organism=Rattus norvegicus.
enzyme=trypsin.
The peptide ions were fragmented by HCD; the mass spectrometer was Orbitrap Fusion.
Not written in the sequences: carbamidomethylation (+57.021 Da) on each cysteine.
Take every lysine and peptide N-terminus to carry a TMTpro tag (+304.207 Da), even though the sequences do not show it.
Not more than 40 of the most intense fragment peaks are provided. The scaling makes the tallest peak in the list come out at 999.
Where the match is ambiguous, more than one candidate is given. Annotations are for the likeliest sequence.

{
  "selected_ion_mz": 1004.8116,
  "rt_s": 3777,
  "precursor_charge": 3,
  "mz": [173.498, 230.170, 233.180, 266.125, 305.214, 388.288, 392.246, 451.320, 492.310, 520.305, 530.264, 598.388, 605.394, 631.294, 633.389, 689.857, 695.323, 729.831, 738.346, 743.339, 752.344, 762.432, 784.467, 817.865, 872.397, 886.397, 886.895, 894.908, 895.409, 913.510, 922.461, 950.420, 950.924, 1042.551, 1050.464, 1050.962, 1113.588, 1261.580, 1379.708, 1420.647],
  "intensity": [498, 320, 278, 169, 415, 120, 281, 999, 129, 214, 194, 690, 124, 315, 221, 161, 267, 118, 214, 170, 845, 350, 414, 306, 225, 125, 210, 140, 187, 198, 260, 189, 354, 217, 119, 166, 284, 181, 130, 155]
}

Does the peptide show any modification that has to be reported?
None.

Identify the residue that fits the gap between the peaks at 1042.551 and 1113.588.
It works out to 71.037, which fits alanine (A) (residue mass 71.037).

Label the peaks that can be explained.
{"y1": 451.32, "y2": 598.39, "y3": 784.47, "y4": 913.51, "y5": 1042.55, "y6": 1113.59, "y8^2+": 689.86, "b1": 392.25, "b2": 520.31, "b3": 633.39, "b4": 762.43, "b5": 922.46, "b6^2+": 530.26, "b8": 1261.58, "b8^2+": 631.29, "b9^2+": 695.32, "b10^2+": 752.34, "b11^2+": 817.87, "b12^2+": 886.40, "b13^2+": 950.42, "b15^2+": 1050.46, "b10-H2O^2+": 743.34, "a2": 492.31, "a3": 605.39, "HQ internal": 266.13, "cleaved tag": 305.21, "b12^2+ isotope": 886.90, "b13^2+ isotope": 950.92, "b15^2+ isotope": 1050.96}

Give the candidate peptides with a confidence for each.
SQLECHSDQNMHQAEEWFK 0.99

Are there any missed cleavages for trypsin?
The peptide contains none.

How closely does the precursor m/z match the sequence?
The computed m/z is 1004.8123; the error is therefore -0.7 ppm.

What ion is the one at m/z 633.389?
m/z: 633.389 | Ion: b3 | Description: the first 3 residues (SQL), charge 1+